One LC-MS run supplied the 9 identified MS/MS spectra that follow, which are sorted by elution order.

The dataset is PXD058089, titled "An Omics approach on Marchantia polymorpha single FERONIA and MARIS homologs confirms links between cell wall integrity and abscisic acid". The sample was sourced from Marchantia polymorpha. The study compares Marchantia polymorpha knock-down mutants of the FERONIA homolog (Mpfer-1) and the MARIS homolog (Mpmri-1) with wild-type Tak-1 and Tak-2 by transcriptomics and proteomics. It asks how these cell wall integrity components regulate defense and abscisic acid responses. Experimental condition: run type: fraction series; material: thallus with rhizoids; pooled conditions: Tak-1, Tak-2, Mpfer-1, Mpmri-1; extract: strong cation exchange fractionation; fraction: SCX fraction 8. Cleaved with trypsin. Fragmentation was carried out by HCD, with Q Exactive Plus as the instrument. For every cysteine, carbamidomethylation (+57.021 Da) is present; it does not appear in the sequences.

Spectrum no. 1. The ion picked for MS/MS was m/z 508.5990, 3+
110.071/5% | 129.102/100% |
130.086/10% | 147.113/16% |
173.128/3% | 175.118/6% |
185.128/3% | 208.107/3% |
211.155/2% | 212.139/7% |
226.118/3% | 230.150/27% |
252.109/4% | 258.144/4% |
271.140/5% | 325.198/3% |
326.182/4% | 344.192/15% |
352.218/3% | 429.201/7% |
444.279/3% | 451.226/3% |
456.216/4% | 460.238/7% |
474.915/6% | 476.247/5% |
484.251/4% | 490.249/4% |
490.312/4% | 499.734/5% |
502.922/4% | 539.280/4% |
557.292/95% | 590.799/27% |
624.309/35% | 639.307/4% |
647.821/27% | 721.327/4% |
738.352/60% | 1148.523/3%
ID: TKNPARPSDPPSEK
Match confidence: 90%
Precursor mass error: +0.8 ppm
Protein's organism: Marchantia polymorpha
Order taken from the database: P4-D9, P11-E13
Annotation: [(129.10, "y1-18"), (130.09, "y1-17"), (147.11, "y1"), (212.14, "b2-18"), (230.15, "b2"), (258.14, "y2-18"), (325.20, "int(PAR)"), (326.18, "b3-18"), (344.19, "b3"), (456.22, "int(RPSD)"), (460.24, "y4"), (474.92, "y13^3"), (484.25, "b9^2"), (502.92, "p-17^3"), (539.28, "y5-18"), (557.29, "y5"), (590.80, "y11^2"), (624.31, "int(PARPSD)"), (639.31, "y12-17^2"), (647.82, "y12^2")]

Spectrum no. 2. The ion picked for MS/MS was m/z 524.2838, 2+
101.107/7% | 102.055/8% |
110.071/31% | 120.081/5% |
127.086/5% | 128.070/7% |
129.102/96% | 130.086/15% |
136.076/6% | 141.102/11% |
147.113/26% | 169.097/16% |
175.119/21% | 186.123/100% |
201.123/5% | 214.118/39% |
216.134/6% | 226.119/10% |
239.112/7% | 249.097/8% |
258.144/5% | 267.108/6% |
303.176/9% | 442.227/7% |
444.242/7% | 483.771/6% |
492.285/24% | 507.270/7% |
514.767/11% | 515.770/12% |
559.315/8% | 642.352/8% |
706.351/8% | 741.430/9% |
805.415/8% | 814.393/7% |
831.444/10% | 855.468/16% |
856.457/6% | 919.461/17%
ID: KNVM[Oxidation]AIAER
Match confidence: 90%
Precursor mass error: -1.2 ppm
Order taken from the database: A5-E8
Annotation: [(101.11, "a1"), (102.06, "E immonium"), (175.12, "y1"), (226.12, "b2-17"), (492.29, "p-64^2"), (515.77, "p-17^2"), (559.32, "y5"), (642.35, "y6-64"), (706.35, "y6"), (805.42, "y7"), (855.47, "y8-64"), (919.46, "y8")]

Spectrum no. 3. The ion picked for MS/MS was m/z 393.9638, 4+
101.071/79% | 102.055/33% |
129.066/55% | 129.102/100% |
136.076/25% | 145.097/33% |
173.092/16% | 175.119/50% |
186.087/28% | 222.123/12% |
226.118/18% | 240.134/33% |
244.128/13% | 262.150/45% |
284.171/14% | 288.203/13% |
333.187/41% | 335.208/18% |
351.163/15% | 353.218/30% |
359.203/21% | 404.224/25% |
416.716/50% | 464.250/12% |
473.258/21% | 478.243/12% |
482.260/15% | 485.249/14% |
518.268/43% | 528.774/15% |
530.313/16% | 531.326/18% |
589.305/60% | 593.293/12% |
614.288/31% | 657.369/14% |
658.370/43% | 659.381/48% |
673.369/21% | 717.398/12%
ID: QKLEELDKANAASR
Match confidence: 99%
Precursor mass error: -0.4 ppm
Order taken from the database: K2-E5
Annotation: [(101.07, "a1"), (102.06, "E immonium"), (175.12, "y1"), (186.09, "int(AN)"), (240.13, "b2-17"), (244.13, "int(DK)"), (262.15, "y2"), (333.19, "y3"), (353.22, "b3-17"), (359.20, "y7^2"), (404.22, "y4"), (416.72, "y8^2"), (464.25, "y9-18^2"), (473.26, "y9^2"), (482.26, "y13^3"), (518.27, "y5"), (528.77, "y10-18^2"), (589.31, "y6"), (593.29, "y11-18^2"), (717.40, "y7")]

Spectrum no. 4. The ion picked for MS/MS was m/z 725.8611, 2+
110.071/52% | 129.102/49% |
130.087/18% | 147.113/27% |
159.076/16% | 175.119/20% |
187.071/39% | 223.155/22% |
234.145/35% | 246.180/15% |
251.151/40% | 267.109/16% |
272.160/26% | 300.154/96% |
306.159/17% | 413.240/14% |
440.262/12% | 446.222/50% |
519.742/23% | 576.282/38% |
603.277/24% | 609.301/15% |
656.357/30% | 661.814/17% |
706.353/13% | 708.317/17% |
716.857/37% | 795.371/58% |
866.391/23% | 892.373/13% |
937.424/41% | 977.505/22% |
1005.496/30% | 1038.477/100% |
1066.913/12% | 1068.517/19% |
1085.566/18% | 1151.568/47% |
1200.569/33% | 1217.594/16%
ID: DAILTACHEGHVK
Match confidence: 99%
Precursor mass error: +2.9 ppm
Order taken from the database: D1-A2, H8-E9, G10-H11
Annotation: [(110.07, "H immonium"), (129.10, "y1-18"), (130.09, "y1-17"), (147.11, "y1"), (159.08, "a2"), (187.07, "b2"), (246.18, "y2"), (267.11, "int(HE)"), (272.16, "a3"), (300.15, "b3"), (413.24, "b4"), (440.26, "y4"), (519.74, "y9^2"), (576.28, "y10^2"), (603.28, "b11^2"), (706.35, "y6"), (716.86, "p-18^2"), (866.39, "y7"), (937.42, "y8"), (1038.48, "y9"), (1151.57, "y10")]

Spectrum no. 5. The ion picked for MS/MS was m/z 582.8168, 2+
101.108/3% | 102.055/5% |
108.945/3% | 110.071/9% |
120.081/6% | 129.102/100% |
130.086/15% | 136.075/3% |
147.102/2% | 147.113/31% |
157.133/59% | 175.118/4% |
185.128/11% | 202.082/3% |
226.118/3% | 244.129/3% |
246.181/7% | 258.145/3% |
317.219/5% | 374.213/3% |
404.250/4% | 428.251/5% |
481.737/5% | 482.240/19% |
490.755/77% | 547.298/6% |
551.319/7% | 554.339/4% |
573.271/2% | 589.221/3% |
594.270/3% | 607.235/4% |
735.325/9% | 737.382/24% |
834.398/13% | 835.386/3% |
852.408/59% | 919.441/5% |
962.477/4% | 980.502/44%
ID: AIKDGEFSAVK
Match confidence: 99%
Precursor mass error: +0.4 ppm
Protein's organism: Marchantia polymorpha
Order taken from the database: G5-E6
Annotation: [(101.11, "K immonium"), (102.06, "E immonium"), (120.08, "F immonium"), (129.10, "y1-18"), (130.09, "y1-17"), (147.11, "y1"), (157.13, "a2"), (185.13, "b2"), (244.13, "int(KD)"), (246.18, "y2"), (258.15, "int(SAV)"), (317.22, "y3"), (404.25, "y4"), (428.25, "b4"), (482.24, "y9-17^2"), (490.76, "y9^2"), (547.30, "y10^2"), (551.32, "y5"), (737.38, "y7"), (834.40, "y8-18"), (835.39, "y8-17"), (852.41, "y8"), (980.50, "y9")]

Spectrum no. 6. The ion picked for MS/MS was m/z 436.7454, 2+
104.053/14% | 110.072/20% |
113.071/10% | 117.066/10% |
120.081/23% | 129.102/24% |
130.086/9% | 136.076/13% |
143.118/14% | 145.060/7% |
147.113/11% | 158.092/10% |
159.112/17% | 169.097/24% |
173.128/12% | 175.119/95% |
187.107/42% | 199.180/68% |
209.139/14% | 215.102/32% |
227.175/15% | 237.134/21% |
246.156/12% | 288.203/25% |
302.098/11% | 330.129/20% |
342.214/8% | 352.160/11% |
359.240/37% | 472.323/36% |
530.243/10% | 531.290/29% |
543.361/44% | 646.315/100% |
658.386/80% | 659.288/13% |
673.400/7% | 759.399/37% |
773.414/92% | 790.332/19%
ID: VDDAILAR
Match confidence: 99%
Precursor mass error: -0.1 ppm
Protein's organism: Marchantia polymorpha
Order taken from the database: none
Annotation: [(158.09, "y1-17"), (175.12, "y1"), (187.11, "a2"), (199.18, "int(IL-28)"), (215.10, "b2"), (227.18, "int(IL)"), (246.16, "y2"), (302.10, "int(DDA)"), (330.13, "b3"), (342.21, "y3-17"), (359.24, "y3"), (472.32, "y4"), (543.36, "y5"), (658.39, "y6"), (773.41, "y7")]

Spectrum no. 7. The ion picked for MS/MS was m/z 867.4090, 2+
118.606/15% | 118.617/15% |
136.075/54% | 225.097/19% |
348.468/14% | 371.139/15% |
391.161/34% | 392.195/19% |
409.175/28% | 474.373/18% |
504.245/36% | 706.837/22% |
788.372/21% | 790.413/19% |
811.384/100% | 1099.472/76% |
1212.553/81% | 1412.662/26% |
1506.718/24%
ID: GTYSIICQPHANGGMK
Match confidence: 90%
Precursor mass error: +0.5 ppm
Order taken from the database: G1-T2, C7-Q8, P9-N12, G13-K16
Annotation: [(136.08, "Y immonium"), (391.16, "b4-18"), (392.20, "y4"), (409.18, "b4"), (504.25, "b5-18"), (706.84, "y13^2"), (788.37, "y14^2"), (811.38, "y8"), (1099.47, "y10"), (1212.55, "y11"), (1412.66, "y13")]

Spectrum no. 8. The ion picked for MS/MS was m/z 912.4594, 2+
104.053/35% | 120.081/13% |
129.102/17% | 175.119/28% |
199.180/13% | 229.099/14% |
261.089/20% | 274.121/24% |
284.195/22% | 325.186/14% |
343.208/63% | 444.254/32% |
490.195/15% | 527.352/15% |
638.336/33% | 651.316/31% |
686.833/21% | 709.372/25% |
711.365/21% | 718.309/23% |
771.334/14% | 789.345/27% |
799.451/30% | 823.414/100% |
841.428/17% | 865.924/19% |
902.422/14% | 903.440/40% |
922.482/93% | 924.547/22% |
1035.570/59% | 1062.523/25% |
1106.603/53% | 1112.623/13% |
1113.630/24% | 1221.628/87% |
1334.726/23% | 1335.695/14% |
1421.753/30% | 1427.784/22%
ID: AAMESLDALVNAGHTPAR
Match confidence: 99%
Precursor mass error: +2.6 ppm
Order taken from the database: G13-H14, P16-A17
Annotation: [(104.05, "M immonium"), (175.12, "y1"), (261.09, "int(ME)"), (274.12, "b3"), (343.21, "y3"), (444.25, "y4"), (490.20, "b5"), (638.34, "y6"), (709.37, "y7"), (718.31, "b7"), (771.33, "b8-18"), (789.35, "b8"), (823.41, "y8"), (841.43, "y16^2"), (902.42, "b9"), (903.44, "p-18^2"), (922.48, "y9"), (1035.57, "y10"), (1106.60, "y11"), (1221.63, "y12"), (1334.73, "y13"), (1421.75, "y14")]
Probable second peptide in the scan: IIGLGGSISTPDGKPLVAK/2 at m/z 912.03, with b3 284.20, y5 527.35, y9 924.55, y11 1112.62

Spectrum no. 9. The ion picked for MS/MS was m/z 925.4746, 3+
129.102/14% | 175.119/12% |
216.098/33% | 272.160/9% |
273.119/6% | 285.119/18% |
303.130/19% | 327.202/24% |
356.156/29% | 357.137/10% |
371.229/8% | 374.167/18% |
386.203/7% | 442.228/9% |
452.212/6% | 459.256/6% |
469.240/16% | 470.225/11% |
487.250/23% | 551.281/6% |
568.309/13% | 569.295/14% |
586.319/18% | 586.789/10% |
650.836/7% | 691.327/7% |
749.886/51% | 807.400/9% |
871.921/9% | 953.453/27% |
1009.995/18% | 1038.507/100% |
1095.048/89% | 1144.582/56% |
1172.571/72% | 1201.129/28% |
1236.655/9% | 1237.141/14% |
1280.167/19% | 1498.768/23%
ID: TNSALVIGLYEDPTKPGECNIVVER
Match confidence: 99%
Precursor mass error: +2.3 ppm
Order taken from the database: T1-N2, P13-T14, P16-E24
Annotation: [(175.12, "y1"), (216.10, "b2"), (272.16, "int(SAL)"), (273.12, "int(NSA)"), (285.12, "b3-18"), (303.13, "b3"), (327.20, "int(PTK)"), (356.16, "b4-18"), (357.14, "b4-17"), (371.23, "int(SALV)"), (374.17, "b4"), (386.20, "y3-17"), (442.23, "int(DPTK)"), (459.26, "a5"), (469.24, "b5-18"), (470.23, "b5-17"), (487.25, "b5"), (568.31, "b6-18"), (569.30, "b6-17"), (586.32, "b6"), (586.79, "y10^2"), (650.84, "y11^2"), (749.89, "y13^2"), (807.40, "y14^2"), (871.92, "y15^2"), (953.45, "y16^2"), (1010.00, "y17^2"), (1038.51, "y18^2"), (1095.05, "y19^2"), (1144.58, "y20^2"), (1172.57, "y10"), (1201.13, "y21^2"), (1280.17, "y23^2"), (1498.77, "y13")]